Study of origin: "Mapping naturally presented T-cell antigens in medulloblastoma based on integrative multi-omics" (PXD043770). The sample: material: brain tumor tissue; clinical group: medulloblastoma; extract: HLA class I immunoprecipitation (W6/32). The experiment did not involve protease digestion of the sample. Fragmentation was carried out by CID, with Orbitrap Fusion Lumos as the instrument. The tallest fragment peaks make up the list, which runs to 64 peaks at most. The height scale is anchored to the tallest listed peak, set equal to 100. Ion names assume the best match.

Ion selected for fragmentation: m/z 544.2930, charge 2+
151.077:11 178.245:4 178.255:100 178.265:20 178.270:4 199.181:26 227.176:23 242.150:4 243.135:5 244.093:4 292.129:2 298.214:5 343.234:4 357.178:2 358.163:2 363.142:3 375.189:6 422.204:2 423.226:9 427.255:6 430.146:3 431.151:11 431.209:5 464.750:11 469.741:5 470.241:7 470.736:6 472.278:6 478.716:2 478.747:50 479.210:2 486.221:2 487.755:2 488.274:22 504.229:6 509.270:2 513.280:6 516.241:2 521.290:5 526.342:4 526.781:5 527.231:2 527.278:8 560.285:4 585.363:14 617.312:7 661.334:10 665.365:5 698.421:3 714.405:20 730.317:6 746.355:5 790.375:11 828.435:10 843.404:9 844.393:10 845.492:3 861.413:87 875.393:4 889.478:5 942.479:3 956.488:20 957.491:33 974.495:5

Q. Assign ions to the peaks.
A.
423.226,y3
560.285,y4
661.334,y5
790.375,y6
861.413,y7
431.209,y7++
974.495,y8
487.755,y8++
227.176,b2
298.214,b3
427.255,b4
665.365,b6
828.435,b7
956.488,b8
478.747,b8++
242.150,y2-H2O
243.135,y2-NH3
843.404,y7-H2O
844.393,y7-NH3
422.204,y7-H2O++
469.741,b8-H2O++
470.241,b8-NH3++
199.181,a2
292.129,internal YQ

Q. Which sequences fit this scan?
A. LLAETHYQL (prob. 99%)
Further peaks fit a co-eluting peptide: KLTELENEL (2+, m/z 544.80): b3 343.234, y3 375.189, b4 472.278, y4 504.229, b5 585.363, y5 617.312, b6 714.405, y6 746.355, b8 957.491